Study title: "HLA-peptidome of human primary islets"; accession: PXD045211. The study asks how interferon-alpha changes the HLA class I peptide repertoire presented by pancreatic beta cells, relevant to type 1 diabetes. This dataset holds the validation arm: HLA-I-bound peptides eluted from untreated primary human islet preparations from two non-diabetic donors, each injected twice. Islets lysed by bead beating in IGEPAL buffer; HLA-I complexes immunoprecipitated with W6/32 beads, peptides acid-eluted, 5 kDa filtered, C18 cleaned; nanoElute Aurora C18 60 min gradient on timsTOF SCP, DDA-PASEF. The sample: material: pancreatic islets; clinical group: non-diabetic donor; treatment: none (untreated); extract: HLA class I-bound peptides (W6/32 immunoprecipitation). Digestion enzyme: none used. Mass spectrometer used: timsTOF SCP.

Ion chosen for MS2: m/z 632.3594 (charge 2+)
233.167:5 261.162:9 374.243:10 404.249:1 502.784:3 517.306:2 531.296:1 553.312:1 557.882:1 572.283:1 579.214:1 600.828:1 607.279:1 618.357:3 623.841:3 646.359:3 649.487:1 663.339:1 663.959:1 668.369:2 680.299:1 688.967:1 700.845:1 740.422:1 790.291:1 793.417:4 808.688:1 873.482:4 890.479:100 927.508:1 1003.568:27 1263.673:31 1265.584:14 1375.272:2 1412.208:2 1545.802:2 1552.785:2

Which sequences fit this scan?
#1 FLIPFETRQL [99%]

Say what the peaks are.
517.306 [y4], 646.359 [y5], 793.417 [y6], 890.479 [y7], 1003.568 [y8], 261.162 [b2], 374.243 [b3], 618.357 [b5], 502.784 [b8^2], 233.167 [a2], 623.841 [parent-17^2]